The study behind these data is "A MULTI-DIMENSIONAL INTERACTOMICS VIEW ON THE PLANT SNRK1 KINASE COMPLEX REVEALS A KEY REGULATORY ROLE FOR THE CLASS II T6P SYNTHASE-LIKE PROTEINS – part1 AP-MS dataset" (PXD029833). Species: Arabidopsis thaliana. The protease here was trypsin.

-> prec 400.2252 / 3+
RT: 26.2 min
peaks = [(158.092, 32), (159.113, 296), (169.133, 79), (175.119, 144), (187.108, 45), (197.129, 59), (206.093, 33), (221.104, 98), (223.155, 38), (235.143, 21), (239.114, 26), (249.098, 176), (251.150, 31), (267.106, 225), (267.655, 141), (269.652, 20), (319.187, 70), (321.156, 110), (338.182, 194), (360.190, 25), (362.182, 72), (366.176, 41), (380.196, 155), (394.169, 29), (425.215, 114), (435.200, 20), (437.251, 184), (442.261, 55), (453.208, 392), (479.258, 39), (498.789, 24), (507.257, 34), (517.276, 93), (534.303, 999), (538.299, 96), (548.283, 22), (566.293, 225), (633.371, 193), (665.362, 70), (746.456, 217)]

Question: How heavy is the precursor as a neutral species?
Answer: Neutral mass: 1197.654 Da; formula: (m/z − 1.00728) × 3.

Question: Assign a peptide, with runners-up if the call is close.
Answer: SVEHIVPVYR 99%

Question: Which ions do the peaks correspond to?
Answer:
- y1, 175.119
- y2, 338.182
- y3, 437.251
- y4, 534.303
- y4^2, 267.655
- y5, 633.371
- y6, 746.456
- y7^2, 442.261
- b2, 187.108
- b4, 453.208
- b5, 566.293
- b6, 665.362
- y1-NH3, 158.092
- y2-NH3, 321.156
- y4-NH3, 517.276
- b4-H2O, 435.200
- b5-H2O, 548.283
- a2, 159.113
- a4, 425.215
- a5, 538.299
- int(VP-CO), 169.133
- int(VP), 197.129
- int(HI-CO), 223.155
- int(HI), 251.150
- int(PVY), 360.190
- int(EHI-H2O), 362.182
- int(VEH), 366.176
- int(EHI), 380.196
- int(VEHI), 479.258

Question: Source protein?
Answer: Probable alpha,alpha-trehalose-phosphate synthase [UDP-forming] 8 (TPS8, Q0WUI9), residues 573 to 582; it is shared, with other genes numbering 3.

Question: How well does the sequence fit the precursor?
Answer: Calc. m/z 400.2241, error +2.6 ppm.

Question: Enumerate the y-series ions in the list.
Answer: y1, y2, y3, y4, y5, y6 and y7.